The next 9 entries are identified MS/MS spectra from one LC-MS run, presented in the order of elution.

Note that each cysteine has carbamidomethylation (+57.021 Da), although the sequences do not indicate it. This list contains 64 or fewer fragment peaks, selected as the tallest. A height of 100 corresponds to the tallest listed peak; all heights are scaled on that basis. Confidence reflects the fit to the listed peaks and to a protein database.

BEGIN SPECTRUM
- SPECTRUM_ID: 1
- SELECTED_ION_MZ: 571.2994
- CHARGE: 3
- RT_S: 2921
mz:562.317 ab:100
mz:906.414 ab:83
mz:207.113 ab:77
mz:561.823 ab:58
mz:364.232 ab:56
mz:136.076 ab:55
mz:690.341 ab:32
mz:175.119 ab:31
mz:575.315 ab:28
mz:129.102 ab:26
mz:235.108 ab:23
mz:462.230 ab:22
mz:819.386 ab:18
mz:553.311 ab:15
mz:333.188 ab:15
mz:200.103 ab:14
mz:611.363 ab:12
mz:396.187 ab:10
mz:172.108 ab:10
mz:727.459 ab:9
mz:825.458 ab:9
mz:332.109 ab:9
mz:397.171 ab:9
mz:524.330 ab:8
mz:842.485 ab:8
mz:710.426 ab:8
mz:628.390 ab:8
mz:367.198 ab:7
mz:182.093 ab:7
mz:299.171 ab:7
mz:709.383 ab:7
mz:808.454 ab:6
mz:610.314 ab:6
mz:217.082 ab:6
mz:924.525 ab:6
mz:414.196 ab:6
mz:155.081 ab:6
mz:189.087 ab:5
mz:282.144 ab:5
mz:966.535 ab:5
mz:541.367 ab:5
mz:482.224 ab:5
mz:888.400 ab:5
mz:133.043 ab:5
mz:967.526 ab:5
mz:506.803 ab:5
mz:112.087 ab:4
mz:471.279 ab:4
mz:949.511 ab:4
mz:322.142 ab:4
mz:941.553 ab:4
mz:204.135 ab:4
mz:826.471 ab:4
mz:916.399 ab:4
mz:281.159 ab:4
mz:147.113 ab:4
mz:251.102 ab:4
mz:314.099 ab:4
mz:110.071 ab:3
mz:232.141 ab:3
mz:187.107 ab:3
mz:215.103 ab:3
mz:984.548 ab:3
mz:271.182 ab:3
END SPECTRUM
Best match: KIVGCSCVVVKDYGK
Certainty: probable, 90%
Could also be: n/a
Modified residues: only the fixed ones; Calculated mass: 1710.8797 Da; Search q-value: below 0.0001
Assignments: {"129.10": "y1-18", "133.04": "Imm-C(cam)", "136.08": "Imm-Y", "147.11": "y1", "187.11": "y2-17", "204.14": "y2", "367.20": "y3", "482.22": "y4", "610.31": "y5", "709.38": "y6", "808.45": "y7"}

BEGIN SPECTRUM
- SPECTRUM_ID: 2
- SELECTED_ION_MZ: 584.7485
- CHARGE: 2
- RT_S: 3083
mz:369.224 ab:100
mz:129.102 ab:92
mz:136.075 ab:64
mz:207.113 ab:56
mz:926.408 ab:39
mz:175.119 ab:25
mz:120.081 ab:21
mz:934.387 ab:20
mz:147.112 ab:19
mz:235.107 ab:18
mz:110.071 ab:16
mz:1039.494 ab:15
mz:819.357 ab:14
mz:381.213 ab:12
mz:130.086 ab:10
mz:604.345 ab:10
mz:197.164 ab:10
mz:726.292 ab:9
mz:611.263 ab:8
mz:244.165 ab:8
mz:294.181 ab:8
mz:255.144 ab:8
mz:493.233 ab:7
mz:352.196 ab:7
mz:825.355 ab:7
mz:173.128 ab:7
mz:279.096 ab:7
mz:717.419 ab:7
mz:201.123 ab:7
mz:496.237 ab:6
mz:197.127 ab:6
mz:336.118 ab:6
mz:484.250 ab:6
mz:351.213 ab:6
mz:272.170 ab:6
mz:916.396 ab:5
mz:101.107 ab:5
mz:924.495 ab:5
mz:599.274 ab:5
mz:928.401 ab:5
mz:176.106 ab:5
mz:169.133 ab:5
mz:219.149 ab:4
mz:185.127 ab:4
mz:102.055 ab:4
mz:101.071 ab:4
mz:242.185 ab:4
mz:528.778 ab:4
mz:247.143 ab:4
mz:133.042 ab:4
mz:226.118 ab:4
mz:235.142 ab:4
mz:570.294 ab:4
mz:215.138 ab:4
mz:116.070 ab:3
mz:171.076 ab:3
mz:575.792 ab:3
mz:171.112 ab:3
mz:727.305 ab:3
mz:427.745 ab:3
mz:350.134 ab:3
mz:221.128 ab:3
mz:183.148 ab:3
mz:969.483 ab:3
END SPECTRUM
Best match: AYDGYDDPPR
Certainty: secure, 99%
Could also be: n/a
Modified residues: none; Calculated mass: 1167.4833 Da; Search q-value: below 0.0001
Assignments: {"136.08": "Imm-Y", "175.12": "y1", "207.11": "a2", "235.11": "b2", "255.14": "y2-17", "272.17": "y2", "279.10": "internal YD", "336.12": "internal YDG", "350.13": "b3", "351.21": "y3-18", "352.20": "y3-17", "369.22": "y3", "484.25": "y4", "599.27": "y5", "819.36": "y7", "934.39": "y8"}

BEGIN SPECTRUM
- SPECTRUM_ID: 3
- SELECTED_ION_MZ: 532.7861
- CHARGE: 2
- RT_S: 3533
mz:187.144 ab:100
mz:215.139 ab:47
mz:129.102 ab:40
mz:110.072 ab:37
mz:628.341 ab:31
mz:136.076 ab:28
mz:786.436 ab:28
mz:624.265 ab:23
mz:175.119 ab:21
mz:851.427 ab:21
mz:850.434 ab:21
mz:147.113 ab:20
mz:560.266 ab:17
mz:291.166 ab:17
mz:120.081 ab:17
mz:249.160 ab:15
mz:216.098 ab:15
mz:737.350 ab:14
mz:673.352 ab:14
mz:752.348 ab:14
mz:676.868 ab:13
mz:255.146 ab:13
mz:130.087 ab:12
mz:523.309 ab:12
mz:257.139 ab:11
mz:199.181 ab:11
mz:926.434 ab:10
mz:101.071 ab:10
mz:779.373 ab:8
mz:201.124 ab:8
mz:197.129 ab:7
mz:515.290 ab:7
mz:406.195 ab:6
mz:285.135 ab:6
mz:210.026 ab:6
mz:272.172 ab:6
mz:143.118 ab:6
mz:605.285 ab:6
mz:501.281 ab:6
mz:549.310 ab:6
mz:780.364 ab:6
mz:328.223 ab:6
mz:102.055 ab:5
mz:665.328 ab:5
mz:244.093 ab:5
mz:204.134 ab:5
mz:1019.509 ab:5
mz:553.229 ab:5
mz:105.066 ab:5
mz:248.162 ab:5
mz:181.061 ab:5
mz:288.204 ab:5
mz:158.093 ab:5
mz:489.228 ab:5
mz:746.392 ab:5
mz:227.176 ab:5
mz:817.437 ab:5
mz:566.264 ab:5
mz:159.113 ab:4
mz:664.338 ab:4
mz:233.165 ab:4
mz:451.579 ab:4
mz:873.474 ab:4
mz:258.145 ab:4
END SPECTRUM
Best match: TILIAM[+15.9949]DGSK
Certainty: secure, 99%
Could also be: n/a
Modified residues: oxidation on M6; Calculated mass: 1063.5583 Da; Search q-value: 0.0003
Assignments: {"129.10": "y1-18", "130.09": "y1-17", "147.11": "y1", "187.14": "a2", "197.13": "b2-18", "215.14": "b2", "291.17": "y3", "328.22": "b3", "406.20": "y4", "489.23": "y5-64", "553.23": "y5", "560.27": "y6-64", "624.27": "y6", "673.35": "y7-64", "737.35": "y7", "786.44": "y8-64", "850.43": "y8"}

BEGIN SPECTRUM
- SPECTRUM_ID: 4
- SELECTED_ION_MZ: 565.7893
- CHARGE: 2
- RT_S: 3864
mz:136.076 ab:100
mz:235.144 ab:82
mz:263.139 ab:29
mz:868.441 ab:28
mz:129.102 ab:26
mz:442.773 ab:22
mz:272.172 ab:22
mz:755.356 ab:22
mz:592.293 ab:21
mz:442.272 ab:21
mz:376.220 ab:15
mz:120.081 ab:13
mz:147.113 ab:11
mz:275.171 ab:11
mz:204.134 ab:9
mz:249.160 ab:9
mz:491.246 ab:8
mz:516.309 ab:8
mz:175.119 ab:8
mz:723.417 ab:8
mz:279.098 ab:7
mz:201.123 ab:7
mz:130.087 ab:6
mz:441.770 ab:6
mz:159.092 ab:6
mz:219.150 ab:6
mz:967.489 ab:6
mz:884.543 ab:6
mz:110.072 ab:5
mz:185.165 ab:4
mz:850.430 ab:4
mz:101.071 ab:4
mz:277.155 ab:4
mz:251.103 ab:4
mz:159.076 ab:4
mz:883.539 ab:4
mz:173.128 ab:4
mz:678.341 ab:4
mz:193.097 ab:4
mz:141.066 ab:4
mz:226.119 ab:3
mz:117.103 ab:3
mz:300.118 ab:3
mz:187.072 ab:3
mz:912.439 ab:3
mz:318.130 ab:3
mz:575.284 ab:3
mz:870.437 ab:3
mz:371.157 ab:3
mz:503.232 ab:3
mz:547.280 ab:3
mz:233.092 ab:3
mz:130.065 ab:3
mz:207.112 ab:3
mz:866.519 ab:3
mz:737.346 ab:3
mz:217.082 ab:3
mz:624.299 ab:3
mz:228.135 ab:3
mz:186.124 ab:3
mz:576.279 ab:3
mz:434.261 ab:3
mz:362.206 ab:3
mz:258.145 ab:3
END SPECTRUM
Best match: YVLYTDTAGK
Certainty: secure, 99%
Could also be: n/a
Modified residues: none; Calculated mass: 1129.5655 Da; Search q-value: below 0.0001
Assignments: {"129.10": "y1-18", "130.09": "y1-17", "136.08": "Imm-Y", "147.11": "y1", "186.12": "y2-18", "204.13": "y2", "217.08": "internal TD", "235.14": "a2", "249.16": "internal LY-28", "258.15": "y3-17", "263.14": "b2", "275.17": "y3", "277.16": "internal LY", "300.12": "internal TDT-18", "318.13": "internal TDT", "376.22": "b3", "491.25": "y5", "592.29": "y6", "737.35": "b6-18", "755.36": "b6", "850.43": "y8-18", "868.44": "y8"}

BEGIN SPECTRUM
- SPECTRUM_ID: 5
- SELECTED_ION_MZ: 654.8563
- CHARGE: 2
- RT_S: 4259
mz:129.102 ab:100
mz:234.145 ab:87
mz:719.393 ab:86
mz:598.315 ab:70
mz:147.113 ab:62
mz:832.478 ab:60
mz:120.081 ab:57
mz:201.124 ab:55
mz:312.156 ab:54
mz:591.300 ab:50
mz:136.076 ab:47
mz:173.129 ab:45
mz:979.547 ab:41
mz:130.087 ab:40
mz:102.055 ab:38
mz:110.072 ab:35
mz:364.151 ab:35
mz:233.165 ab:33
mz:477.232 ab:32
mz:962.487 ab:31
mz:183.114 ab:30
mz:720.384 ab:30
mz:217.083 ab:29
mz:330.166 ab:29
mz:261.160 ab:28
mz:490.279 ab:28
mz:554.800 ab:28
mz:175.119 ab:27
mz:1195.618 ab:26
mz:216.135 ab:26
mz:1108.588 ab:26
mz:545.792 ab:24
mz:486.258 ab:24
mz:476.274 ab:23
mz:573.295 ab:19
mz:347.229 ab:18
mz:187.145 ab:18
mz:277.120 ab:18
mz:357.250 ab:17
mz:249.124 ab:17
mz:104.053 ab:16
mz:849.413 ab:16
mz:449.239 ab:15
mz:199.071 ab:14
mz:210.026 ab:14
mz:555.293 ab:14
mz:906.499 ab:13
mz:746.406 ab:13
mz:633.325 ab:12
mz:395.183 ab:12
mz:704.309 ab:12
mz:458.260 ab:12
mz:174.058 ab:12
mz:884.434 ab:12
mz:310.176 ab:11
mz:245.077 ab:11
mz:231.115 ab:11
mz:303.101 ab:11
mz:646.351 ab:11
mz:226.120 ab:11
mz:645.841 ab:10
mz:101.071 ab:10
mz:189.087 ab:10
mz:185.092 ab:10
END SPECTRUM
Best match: LSEFIKDELSK
Certainty: secure, 99%
Could also be: n/a
Modified residues: none; Calculated mass: 1307.6973 Da; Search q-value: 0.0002
Assignments: {"102.06": "Imm-E", "120.08": "Imm-F", "129.10": "y1-18", "130.09": "y1-17", "147.11": "y1", "173.13": "a2", "183.11": "b2-18", "189.09": "internal SE-28", "199.07": "internal SE-18", "201.12": "b2", "216.14": "y2-18", "217.08": "internal SE", "233.17": "internal FI-28", "234.15": "y2", "245.08": "internal DE", "249.12": "internal EF-28", "261.16": "internal FI", "277.12": "internal EF", "312.16": "b3-18", "330.17": "b3", "347.23": "y3", "364.15": "internal SEF", "449.24": "a4", "458.26": "y4-18", "476.27": "y4", "477.23": "b4", "486.26": "internal IKDE", "490.28": "y8^2+", "545.79": "y9-18^2+", "554.80": "y9^2+", "573.30": "y5-18", "591.30": "y5", "598.32": "y10^2+", "646.35": "prec-17^2+", "719.39": "y6", "832.48": "y7", "962.49": "b8", "979.55": "y8", "1108.59": "y9", "1195.62": "y10"}

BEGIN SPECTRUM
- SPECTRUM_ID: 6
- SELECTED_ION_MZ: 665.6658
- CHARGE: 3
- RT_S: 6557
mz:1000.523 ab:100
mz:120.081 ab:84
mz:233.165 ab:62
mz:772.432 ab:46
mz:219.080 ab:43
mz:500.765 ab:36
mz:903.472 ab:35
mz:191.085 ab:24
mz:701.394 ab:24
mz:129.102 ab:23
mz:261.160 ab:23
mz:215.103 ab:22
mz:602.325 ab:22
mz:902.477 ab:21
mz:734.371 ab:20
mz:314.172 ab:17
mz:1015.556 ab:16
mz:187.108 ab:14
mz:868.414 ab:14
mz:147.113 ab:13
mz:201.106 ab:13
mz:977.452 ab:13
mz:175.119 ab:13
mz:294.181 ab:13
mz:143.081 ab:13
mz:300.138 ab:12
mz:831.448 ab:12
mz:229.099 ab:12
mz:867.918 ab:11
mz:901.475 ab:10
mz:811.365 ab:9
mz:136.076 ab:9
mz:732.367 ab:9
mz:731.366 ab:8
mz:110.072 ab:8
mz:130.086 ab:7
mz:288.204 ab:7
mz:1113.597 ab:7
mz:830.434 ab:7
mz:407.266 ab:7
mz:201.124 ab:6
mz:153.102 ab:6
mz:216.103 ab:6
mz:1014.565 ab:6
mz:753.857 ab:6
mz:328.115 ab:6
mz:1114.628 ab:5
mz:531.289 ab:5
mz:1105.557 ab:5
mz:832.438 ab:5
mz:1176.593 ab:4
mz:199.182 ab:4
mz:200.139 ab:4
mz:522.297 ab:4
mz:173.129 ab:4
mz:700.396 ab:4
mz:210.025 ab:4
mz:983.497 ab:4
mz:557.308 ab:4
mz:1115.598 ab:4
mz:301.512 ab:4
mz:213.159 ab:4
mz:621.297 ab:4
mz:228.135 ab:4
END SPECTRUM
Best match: FLLDNTDAKNEPDDLFK
Certainty: probable, 90%
Could also be: n/a
Modified residues: none; Calculated mass: 1993.9633 Da; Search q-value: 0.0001
Assignments: {"120.08": "Imm-F", "129.10": "y1-18", "130.09": "y1-17", "147.11": "y1", "200.14": "internal AK", "233.17": "a2", "261.16": "b2", "294.18": "y2", "328.12": "internal PDD", "407.27": "y3", "500.77": "b9-18^2+", "522.30": "y4", "734.37": "y6", "753.86": "y13^2+", "811.37": "y14^2+", "867.92": "y15^2+", "868.41": "y15^2+ isotope", "977.45": "y8", "1000.52": "b9-18", "1105.56": "y9", "1176.59": "y10"}
Probable second peptide in the scan: DVVLAVNEALER (2+, m/z 664.37): y1 175.12, b2 215.10, b3 314.17, y6 731.37, y7 830.43, y8 901.48

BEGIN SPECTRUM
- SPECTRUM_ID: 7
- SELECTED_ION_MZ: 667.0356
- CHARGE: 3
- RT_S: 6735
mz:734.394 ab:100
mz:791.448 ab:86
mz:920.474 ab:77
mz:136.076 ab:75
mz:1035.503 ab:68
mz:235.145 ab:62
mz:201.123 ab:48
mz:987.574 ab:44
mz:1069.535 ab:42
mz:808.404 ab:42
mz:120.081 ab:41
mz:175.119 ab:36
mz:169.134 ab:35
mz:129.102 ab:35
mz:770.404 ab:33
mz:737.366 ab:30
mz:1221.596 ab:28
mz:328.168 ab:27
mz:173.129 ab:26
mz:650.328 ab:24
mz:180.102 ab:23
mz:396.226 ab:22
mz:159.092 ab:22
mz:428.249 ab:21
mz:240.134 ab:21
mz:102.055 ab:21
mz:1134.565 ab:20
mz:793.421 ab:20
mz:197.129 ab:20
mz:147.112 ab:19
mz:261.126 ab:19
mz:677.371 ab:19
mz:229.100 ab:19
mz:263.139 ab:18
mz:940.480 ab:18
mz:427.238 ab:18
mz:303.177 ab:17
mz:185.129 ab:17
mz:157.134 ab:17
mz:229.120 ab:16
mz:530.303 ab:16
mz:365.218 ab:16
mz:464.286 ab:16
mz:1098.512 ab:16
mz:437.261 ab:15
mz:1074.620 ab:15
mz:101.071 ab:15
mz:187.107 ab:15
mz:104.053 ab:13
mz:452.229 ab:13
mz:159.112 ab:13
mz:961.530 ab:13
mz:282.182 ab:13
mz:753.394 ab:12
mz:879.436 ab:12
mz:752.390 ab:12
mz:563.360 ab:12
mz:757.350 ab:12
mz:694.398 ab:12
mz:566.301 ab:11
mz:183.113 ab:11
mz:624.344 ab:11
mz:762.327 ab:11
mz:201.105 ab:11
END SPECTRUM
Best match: EKLAEAQIEPVPMVVFAK
Certainty: probable, 90%
Could also be: n/a
Modified residues: none; Calculated mass: 1998.0860 Da; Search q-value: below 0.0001
Assignments: {"101.07": "Imm-Q", "102.06": "a1", "104.05": "Imm-M", "120.08": "Imm-F", "129.10": "y1-18", "147.11": "y1", "183.11": "y3^2+", "201.12": "y2-17", "240.13": "b2-18", "282.18": "y5^2+", "328.17": "internal VPM", "365.22": "y3", "396.23": "y7^2+", "427.24": "internal VPMV", "464.29": "y4", "563.36": "y5", "624.34": "b6-18", "677.37": "y6-17", "694.40": "y6", "752.39": "b7-18", "770.40": "b7", "791.45": "y7", "987.57": "y9"}

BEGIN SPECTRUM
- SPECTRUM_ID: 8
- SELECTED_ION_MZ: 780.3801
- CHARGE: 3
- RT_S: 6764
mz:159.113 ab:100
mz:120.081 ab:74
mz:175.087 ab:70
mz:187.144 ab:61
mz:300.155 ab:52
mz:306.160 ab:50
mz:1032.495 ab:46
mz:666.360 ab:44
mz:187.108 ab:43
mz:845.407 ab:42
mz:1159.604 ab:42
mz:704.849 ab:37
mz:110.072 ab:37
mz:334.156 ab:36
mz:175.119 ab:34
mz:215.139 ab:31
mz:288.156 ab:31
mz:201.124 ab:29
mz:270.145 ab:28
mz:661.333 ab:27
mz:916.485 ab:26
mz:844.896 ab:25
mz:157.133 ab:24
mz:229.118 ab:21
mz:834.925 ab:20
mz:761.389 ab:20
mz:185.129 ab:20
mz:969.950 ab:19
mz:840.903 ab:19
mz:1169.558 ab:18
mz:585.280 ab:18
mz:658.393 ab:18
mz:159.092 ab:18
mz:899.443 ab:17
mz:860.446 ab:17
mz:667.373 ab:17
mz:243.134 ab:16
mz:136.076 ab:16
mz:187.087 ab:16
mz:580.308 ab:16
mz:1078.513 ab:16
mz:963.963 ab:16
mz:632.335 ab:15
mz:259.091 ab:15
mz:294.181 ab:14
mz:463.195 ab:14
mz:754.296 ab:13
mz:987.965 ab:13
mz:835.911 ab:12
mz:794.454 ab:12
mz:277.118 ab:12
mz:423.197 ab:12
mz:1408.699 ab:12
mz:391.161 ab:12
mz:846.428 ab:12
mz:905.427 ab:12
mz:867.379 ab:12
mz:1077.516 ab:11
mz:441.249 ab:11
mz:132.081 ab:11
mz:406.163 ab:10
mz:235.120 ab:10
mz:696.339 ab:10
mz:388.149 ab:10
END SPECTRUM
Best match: SVTLEEFENMPHMKPQFFK
Certainty: secure, 99%
Could also be: n/a
Modified residues: none; Calculated mass: 2338.1126 Da; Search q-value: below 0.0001
Assignments: {"110.07": "Imm-H", "120.08": "Imm-F", "159.11": "a2", "187.11": "b2", "270.15": "b3-18", "288.16": "b3", "294.18": "y2", "388.15": "internal EEF-18", "391.16": "internal FEN", "406.16": "internal EEF", "441.25": "y3", "580.31": "y9^2+", "666.36": "y5", "794.45": "y6", "840.90": "y13^2+", "905.43": "y14^2+", "969.95": "y15^2+", "1159.60": "y9"}
Probable second peptide in the scan: FWEVISDEHGIDPTGTYHGDSDLQLER (4+, m/z 779.86): y1 175.12, b2 334.16, b3 463.20, y7 860.45, y9 1032.50, y10 1169.56

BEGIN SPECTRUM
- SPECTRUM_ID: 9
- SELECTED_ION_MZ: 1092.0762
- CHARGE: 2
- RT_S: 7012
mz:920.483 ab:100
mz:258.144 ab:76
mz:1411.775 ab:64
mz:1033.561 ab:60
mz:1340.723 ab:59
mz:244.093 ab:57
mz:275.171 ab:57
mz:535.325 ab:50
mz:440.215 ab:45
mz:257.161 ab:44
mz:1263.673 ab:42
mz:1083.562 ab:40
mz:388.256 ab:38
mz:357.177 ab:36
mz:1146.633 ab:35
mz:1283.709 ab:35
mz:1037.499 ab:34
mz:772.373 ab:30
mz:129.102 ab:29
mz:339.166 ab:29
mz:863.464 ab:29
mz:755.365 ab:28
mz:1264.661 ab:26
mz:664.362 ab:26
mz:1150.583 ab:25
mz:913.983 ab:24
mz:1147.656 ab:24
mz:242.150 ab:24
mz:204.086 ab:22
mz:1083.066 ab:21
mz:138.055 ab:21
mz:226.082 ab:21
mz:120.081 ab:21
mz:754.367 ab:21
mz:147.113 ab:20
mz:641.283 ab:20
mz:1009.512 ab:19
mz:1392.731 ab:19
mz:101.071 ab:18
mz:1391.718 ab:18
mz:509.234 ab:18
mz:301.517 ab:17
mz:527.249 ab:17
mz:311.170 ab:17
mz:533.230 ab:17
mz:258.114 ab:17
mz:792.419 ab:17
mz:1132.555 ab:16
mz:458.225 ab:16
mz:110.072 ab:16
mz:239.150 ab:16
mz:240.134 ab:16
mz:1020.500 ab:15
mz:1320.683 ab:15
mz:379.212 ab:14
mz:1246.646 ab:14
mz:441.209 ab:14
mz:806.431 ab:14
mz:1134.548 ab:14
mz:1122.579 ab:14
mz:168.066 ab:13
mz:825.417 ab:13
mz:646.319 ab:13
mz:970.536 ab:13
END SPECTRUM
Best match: ENLTSNIAGHLIGAQEFIQK
Certainty: secure, 99%
Could also be: n/a
Modified residues: none; Calculated mass: 2182.1382 Da; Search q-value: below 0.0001
Assignments: {"101.07": "Imm-Q", "110.07": "Imm-H", "120.08": "Imm-F", "129.10": "y1-18", "147.11": "y1", "226.08": "b2-18", "242.15": "internal IQ", "244.09": "b2", "257.16": "y2-18", "258.14": "y2-17", "275.17": "y2", "339.17": "b3-18", "357.18": "b3", "388.26": "y3", "440.22": "b4-18", "458.23": "b4", "527.25": "b5-18", "535.33": "y4", "641.28": "b6-18", "664.36": "y5", "754.37": "b7-18", "755.37": "b7-17", "772.37": "b7", "792.42": "y6", "825.42": "b8-18", "863.46": "y7", "913.98": "y17^2+", "920.48": "y8", "970.54": "y18^2+", "1033.56": "y9", "1037.50": "b10", "1083.07": "prec-18^2+", "1083.56": "prec-17^2+", "1132.56": "b11-18", "1146.63": "y10", "1150.58": "b11", "1246.65": "b12-17", "1263.67": "b12", "1283.71": "y11", "1320.68": "b13", "1340.72": "y12", "1391.72": "b14", "1392.73": "b14 isotope", "1411.78": "y13"}

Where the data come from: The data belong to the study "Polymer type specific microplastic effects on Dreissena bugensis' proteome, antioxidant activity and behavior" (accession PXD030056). The sample under study is from Dreissena rostriformis bugensis. Cleaved with trypsin. Source instrument: Q Exactive HF-X.